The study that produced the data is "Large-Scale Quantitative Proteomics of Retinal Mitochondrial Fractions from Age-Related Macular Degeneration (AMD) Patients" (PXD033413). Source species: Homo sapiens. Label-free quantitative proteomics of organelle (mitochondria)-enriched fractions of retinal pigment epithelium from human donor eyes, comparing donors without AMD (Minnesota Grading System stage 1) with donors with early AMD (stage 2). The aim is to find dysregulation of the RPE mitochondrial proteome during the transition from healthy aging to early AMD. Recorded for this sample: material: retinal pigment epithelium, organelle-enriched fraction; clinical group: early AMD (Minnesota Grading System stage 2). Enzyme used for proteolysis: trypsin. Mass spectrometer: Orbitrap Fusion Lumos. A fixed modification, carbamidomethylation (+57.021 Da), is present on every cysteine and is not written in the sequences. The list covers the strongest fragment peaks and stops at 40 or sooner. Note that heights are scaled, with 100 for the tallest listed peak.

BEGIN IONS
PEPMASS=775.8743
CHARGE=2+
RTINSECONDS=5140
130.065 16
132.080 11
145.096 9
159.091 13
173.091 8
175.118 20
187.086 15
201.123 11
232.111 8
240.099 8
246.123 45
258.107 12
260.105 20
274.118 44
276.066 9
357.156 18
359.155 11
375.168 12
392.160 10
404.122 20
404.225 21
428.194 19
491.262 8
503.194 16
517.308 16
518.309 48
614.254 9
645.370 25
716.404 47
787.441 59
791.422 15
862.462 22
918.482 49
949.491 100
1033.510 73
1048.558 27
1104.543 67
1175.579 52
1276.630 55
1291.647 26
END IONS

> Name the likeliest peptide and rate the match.
VCDQVSACIPVFR [99%]

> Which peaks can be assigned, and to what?
175.118: y(1)
232.111: a(2)
260.105: b(2)
404.122: internal-CDQ
404.225: y(3)-NH3
503.194: b(4)
518.309: y(4)
791.422: y(6)
862.462: y(7)
949.491: y(8)
1048.558: y(9)
1291.647: y(11)